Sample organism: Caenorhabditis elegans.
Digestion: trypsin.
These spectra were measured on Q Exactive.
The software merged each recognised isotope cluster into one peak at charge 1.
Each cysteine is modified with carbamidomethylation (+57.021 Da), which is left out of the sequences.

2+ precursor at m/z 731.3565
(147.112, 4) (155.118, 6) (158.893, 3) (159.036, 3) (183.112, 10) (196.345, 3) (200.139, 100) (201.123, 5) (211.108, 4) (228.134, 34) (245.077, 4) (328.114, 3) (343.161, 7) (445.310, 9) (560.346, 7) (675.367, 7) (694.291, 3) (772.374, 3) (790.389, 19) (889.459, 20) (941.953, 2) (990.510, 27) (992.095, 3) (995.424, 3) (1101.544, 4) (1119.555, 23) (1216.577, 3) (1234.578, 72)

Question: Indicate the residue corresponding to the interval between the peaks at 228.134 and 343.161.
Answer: Observed 115.027, residue mass 115.027, matched to aspartate (D).

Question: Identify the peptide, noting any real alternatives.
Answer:
- NLDETVDDDGLKK (prob. 99%)

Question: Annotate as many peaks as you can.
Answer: 147.112 -> y1 | 445.310 -> y4 | 560.346 -> y5 | 675.367 -> y6 | 790.389 -> y7 | 889.459 -> y8 | 990.510 -> y9 | 1119.555 -> y10 | 1234.578 -> y11 | 228.134 -> b2 | 343.161 -> b3 | 772.374 -> y7-H2O | 1101.544 -> y10-H2O | 1216.577 -> y11-H2O | 211.108 -> b2-NH3 | 200.139 -> a2 | 183.112 -> int. TV-H2O | 201.123 -> int. TV | 245.077 -> int. DE

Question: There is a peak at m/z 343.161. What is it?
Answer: At m/z 343.161: b3, corresponding to the first 3 residues (NLD), charge 1+.